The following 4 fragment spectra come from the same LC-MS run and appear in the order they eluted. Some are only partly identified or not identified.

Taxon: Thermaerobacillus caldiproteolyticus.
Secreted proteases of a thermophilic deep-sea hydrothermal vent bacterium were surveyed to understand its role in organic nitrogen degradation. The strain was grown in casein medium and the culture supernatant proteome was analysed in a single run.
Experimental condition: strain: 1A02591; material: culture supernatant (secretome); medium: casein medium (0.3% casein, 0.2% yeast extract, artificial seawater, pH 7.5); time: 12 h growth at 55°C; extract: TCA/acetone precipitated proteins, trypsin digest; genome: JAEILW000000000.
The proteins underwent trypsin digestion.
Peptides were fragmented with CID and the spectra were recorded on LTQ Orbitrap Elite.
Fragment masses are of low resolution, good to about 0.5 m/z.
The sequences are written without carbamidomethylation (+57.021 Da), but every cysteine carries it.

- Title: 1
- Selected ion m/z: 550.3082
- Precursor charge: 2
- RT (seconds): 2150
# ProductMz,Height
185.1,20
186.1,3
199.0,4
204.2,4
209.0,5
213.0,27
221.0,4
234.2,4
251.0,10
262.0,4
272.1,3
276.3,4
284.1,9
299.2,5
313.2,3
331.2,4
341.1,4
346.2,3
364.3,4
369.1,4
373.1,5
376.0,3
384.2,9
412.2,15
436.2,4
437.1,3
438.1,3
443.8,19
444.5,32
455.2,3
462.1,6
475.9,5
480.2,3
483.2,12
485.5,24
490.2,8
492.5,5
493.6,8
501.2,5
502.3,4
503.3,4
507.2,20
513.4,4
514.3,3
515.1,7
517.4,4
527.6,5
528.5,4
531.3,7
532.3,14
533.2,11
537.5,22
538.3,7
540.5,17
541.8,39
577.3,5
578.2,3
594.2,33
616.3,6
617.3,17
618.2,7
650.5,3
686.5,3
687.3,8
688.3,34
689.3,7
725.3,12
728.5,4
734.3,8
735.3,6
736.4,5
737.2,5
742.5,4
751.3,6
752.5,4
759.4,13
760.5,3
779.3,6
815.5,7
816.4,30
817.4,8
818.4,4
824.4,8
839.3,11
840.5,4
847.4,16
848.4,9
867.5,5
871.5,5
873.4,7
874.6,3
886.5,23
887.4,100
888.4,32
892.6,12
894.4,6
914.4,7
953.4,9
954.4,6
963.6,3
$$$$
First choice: VIAGAANN(deam)QLK
Confidence: low
Not ruled out: VIAGAAN(deam)NQLK, very low; VIAGAANNQ(deam)LK, very low
Too few site-determining ions to place the modification firmly.
Fragment ions (best match): a2 at 185.1 | b2 at 213.0 | b3 at 284.1 | a4 at 313.2 | b4 at 341.1 | b5 at 412.2 | y9^2 at 444.5 | b6 at 483.2 | y4 at 503.3 | y5 at 617.3 | y5+i at 618.2 | y6 at 688.3 | y6+i at 689.3 | y7 at 759.4 | y7+i at 760.5 | y8 at 816.4 | y8+i at 817.4 | y9 at 887.4 | y9+i at 888.4 | b10 at 953.4 | b10+i at 954.4

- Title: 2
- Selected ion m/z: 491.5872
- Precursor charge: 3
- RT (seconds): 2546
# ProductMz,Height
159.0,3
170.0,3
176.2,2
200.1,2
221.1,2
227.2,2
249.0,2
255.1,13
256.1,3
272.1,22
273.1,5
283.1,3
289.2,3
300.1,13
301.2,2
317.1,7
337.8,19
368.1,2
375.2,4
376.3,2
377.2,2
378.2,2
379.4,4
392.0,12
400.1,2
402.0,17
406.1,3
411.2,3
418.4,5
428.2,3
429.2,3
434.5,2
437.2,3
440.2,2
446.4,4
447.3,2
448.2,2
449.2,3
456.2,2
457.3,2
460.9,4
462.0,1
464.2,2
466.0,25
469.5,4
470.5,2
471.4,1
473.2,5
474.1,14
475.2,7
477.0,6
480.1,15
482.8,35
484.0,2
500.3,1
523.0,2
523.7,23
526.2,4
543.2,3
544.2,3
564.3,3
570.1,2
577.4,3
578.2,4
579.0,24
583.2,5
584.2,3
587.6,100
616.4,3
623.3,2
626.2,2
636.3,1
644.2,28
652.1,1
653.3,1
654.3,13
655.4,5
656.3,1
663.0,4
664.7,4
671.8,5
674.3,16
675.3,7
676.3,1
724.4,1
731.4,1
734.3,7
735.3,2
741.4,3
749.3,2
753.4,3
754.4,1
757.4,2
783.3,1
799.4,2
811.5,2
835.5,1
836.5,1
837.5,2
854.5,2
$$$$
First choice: WLQN(deam)GAKPSDTVR
Confidence: high
Fragment ions: a2 or b4^2 at 272.1 | b2 at 300.1 | y6^2 at 337.8 | y3 at 375.2 | y11^3 or b7-NH3^2 at 392.0 | y7^2 at 402.0 | b3 at 428.2 | y9^2 at 466.0 | y10^2 at 523.7 | b4 at 543.2 | y5 at 577.4 | y11^2 at 587.6 | y12^2 at 644.2 | b6-NH3 at 654.3 | b6-NH3+i at 655.4 | y6 at 674.3 | y6+i at 675.3 | b7 at 799.4

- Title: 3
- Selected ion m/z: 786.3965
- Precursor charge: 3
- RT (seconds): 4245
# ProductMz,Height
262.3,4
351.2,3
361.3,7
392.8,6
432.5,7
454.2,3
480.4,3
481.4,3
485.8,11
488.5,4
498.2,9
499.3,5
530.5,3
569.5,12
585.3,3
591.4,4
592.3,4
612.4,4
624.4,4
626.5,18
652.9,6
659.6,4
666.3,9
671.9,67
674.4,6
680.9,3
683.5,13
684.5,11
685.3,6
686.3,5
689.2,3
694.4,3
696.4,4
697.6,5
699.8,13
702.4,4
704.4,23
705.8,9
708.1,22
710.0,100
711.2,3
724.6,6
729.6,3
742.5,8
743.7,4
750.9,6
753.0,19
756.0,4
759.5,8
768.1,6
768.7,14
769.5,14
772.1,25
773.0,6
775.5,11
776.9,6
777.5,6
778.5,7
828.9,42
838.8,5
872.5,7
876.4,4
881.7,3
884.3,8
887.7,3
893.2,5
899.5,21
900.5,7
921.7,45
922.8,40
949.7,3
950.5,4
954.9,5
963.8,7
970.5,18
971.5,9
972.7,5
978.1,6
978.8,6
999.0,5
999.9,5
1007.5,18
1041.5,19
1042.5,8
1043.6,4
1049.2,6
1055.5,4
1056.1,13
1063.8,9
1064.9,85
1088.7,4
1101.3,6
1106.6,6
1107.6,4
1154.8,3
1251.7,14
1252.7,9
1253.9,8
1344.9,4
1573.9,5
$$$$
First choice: TEN(deam)GLGEIKYPLAADTNHAVSR
Confidence: high
Fragment ions: y2 at 262.3 | y3 at 361.3 | y4 at 432.5 | y9^2 at 485.8 | b5-H2O at 498.2 | y5 at 569.5 | y12^2 at 626.5 | a7 at 674.4 | y6 at 683.5 | b13^2 at 694.4 | b7 at 702.4 | y13^2 at 708.1 | y20^3 at 710.0 | y21^3 at 753.0 | y14^2 at 772.1 | y15^2 or b16-H2O^2 at 828.9 | y16^2 at 893.2 | y8 at 899.5 | y8+i at 900.5 | y17^2 at 921.7 | y9 at 970.5 | y9+i at 971.5 | y18^2 at 978.1 | b19^2 at 999.0 | y10 at 1041.5 | y10+i at 1042.5 | b10 at 1106.6 | b10+i at 1107.6 | y12 at 1251.7 | y12+i at 1252.7 | b15 at 1573.9

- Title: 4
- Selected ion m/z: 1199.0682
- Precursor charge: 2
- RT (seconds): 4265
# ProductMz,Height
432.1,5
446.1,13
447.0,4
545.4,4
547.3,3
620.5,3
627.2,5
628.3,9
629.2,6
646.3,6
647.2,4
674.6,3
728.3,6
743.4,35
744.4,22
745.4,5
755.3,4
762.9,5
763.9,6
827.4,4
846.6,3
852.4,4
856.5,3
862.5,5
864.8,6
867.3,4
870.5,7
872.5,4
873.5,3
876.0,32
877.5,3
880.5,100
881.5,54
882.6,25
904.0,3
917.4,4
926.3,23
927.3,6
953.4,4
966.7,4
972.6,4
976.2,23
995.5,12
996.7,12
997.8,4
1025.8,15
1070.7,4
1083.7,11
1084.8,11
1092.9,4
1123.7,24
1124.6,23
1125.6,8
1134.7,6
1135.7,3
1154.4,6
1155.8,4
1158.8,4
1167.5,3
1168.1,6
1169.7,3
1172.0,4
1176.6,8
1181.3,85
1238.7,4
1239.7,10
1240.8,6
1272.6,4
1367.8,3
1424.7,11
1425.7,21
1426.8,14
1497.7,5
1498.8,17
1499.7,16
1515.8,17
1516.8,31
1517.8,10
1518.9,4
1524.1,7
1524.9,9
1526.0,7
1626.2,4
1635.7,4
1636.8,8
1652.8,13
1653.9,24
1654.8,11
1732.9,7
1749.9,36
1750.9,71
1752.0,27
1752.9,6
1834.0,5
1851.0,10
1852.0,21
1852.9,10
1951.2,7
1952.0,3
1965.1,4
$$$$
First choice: CWVVTPEVGEDKDHPTLCPR isolated at M+2
Confidence: very high
Fragment ions: b5-H2O at 628.3 | y6 or b6 at 743.4 | y7-H2O at 862.5 | b7 at 872.5 | y7 at 880.5 | y7+i at 881.5 | y16^2 or b16^2 at 926.3 | b8-H2O at 953.4 | y8 at 995.5 | y9 at 1123.7 | y10 at 1238.7 | b11 at 1272.6 | y11 at 1367.8 | y12 at 1424.7 | b13-H2O at 1497.7 | b13-NH3 at 1498.8 | b13-NH3+i at 1499.7 | b13 at 1515.8 | y14 or b14 at 1652.8 | y15 at 1749.9 | y16 or b16 at 1851.0